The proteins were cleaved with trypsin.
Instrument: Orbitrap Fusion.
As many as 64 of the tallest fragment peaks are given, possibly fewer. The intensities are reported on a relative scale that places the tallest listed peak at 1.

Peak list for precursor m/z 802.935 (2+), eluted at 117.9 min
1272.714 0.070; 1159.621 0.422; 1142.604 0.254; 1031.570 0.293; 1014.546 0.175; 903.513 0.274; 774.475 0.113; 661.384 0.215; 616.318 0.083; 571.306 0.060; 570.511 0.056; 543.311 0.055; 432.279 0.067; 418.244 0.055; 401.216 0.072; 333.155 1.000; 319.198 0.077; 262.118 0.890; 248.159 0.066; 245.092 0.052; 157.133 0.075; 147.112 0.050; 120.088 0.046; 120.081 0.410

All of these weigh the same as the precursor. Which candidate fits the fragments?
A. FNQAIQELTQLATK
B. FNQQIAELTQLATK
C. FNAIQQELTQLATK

The answer is C.

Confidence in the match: secure, 99%
Interpreted peaks: 147.11 y1 | 248.16 y2 | 319.20 y3 | 432.28 y4 | 661.38 y6 | 774.48 y7 | 903.51 y8 | 1031.57 y9 | 1159.62 y10 | 1272.71 y11 | 262.12 b2 | 333.16 b3 | 543.31 y5-17 | 1014.55 y9-17 | 1142.60 y10-17 | 571.31 y10-18^2 | 245.09 b2-17 | 120.08 imm. F